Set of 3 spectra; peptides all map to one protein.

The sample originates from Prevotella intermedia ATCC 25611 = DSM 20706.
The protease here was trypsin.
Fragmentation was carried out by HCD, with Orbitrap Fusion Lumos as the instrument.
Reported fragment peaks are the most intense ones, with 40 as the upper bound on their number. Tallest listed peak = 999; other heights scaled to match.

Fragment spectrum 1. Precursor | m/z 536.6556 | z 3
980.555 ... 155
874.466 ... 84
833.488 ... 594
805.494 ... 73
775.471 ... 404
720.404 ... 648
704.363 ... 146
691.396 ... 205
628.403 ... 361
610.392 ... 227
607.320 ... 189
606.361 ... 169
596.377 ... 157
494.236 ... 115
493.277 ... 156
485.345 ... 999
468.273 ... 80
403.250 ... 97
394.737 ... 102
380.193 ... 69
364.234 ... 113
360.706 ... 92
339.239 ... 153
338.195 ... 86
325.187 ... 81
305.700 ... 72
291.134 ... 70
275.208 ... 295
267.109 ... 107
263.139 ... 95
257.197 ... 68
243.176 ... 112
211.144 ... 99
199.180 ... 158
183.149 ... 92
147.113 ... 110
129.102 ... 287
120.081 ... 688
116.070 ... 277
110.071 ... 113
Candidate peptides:
#1 LLHELNLFE(me)PIKK - 0.90
Interpreted peaks:
immonium H: 110.071
immonium F: 120.081
y1-H2O: 129.102
y1: 147.113
internal-PI-CO: 183.149
a2: 199.180
internal-PI: 211.144
y4^2: 243.176
y2-H2O: 257.197
internal-FE(me)-CO: 263.139
internal-HE: 267.109
y2: 275.208
internal-FE(me): 291.134
y5-H2O^2: 305.700
internal-PIK: 339.239
b6^2: 360.706
b3: 364.234
internal-LHE: 380.193
y4: 485.345
b4: 493.277
internal-HELN: 494.236
b5: 606.361
y5-H2O: 610.392
y5: 628.403
y11^2: 691.396
b6: 720.404
y6: 775.471
a7: 805.494
b7: 833.488
b8: 980.555

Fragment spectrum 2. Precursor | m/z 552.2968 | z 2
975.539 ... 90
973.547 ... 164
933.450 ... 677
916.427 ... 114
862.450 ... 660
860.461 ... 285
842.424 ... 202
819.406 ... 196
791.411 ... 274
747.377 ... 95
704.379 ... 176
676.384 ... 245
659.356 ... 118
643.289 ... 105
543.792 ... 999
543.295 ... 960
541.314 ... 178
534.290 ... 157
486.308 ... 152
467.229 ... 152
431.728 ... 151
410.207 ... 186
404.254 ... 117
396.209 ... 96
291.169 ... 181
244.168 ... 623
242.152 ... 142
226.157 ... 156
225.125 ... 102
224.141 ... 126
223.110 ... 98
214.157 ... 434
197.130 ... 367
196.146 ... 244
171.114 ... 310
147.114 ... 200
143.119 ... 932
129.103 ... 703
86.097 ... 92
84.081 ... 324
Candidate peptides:
#1 QLADW(kyn)NKPK - 0.90
Interpreted peaks:
immonium K-NH3: 84.081
immonium L/I: 86.097
y1-H2O: 129.103
y1: 147.114
a2: 214.157
b2-H2O: 224.141
b2-NH3: 225.125
y2-H2O: 226.157
b2: 242.152
y2: 244.168
y6^2: 396.209
b4-H2O: 410.207
y7^2: 431.728
y4: 486.308
precursor-H2O^2: 543.295
precursor-NH3^2: 543.792
y5-NH3: 659.356
y5: 676.384
y6: 791.411
b7-H2O: 842.424
y7: 862.450
y8: 975.539

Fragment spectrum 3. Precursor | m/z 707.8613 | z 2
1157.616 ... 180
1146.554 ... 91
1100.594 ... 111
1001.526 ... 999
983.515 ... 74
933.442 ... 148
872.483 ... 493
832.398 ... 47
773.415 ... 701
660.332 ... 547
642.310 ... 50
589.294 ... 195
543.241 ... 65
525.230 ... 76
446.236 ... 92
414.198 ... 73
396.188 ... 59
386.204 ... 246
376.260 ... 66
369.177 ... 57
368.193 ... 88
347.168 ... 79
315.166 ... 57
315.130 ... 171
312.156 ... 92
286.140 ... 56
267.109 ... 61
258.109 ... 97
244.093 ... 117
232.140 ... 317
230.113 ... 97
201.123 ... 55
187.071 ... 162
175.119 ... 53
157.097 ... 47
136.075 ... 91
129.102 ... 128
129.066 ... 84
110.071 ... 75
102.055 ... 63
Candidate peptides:
#1 AGEGVEVLAE(me)VDGR - 0.90
Interpreted peaks:
immonium E: 102.055
b2: 129.066
internal-GV-CO: 129.102
internal-GV: 157.097
y1: 175.119
internal-GE: 187.071
a3: 230.113
y2: 232.140
internal-GEG: 244.093
b3: 258.109
internal-EGV: 286.140
b4: 315.130
y3: 347.168
a5: 386.204
b5-H2O: 396.188
b5: 414.198
y4: 446.236
b6-H2O: 525.230
b6: 543.241
y5: 589.294
b7: 642.310
y6: 660.332
y7: 773.415
y8: 872.483
y9-H2O: 983.515
y9: 1001.526
y10: 1100.594
y11: 1157.616

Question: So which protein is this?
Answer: Pyridoxal 5'-phosphate synthase subunit PdxT (pdxT, A0A0S3UJW0).

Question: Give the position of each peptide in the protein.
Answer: QLADWNKPK (31-39), LLHELNLFEPIKK (55-67), AGEGVEVLAEVDGR (144-157).

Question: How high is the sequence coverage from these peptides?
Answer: 36 out of 190 residues (19%).